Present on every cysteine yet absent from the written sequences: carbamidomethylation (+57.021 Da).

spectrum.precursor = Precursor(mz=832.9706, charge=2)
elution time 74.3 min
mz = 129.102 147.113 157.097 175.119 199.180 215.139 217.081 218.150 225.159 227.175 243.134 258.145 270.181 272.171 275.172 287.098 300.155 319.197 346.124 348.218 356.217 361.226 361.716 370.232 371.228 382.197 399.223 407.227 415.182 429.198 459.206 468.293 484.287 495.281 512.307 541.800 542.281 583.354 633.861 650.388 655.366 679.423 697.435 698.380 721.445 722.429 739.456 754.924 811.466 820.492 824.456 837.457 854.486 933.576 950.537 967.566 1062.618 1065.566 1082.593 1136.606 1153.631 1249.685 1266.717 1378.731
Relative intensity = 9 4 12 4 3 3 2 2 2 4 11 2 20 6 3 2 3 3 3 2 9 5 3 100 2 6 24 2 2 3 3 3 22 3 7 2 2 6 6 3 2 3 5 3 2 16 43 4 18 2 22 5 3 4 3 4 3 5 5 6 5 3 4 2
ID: [+43.0058]-LLELADIDPTLRPR
Conf.: secure
Other contenders: none
Modifications: carbamylation on the N-terminus
Formula: C73H125N21O23
Monoisotopic mass: 1663.9257 Da
Error: +0.6 ppm
Protein: Dimethyladenosine transferase 1, mitochondrial (TFB1M, Q8WVM0)
Neutral mass: 1663.927 Da
Residues the ladder does not order: P9-R12
Assignments: y6 739.46; b3 399.22; parent-NH3 2+ 824.46; y8 2+ 484.29; b2 270.18; y6-NH3 722.43; b1 157.10; internal LE 243.13; internal LEL 356.22; a1 129.10; b4 512.31; y2 272.17; y11 2+ 633.86; y10-NH3 1136.61; y7-NH3 837.46; y10 1153.63; y9 1082.59; y9-NH3 1065.57; y13 2+ 754.92; y1 175.12; y8 967.57; y11 1266.72; y8-NH3 950.54; y7 854.49; y11-NH3 1249.69; internal PTLR 468.29; internal LAD 300.16; internal ELAD 429.20; internal TL 215.14; y9 2+ 541.80; y12-NH3 1378.73; y6-H2O 721.45; internal ADID 415.18; a3 371.23

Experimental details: The sample material stems from Homo sapiens. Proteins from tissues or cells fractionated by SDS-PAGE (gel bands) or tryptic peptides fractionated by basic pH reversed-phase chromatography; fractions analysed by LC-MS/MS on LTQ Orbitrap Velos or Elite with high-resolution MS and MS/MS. Recorded for this sample: clinical group: histologically normal; time: adult; material: CD4+ T cells; extract: basic reversed-phase peptide fractionation; method: basic reversed-phase fractionation, LTQ Orbitrap Elite; fraction: 16. Proteins were cut into peptides with trypsin. The fragmentation method was HCD.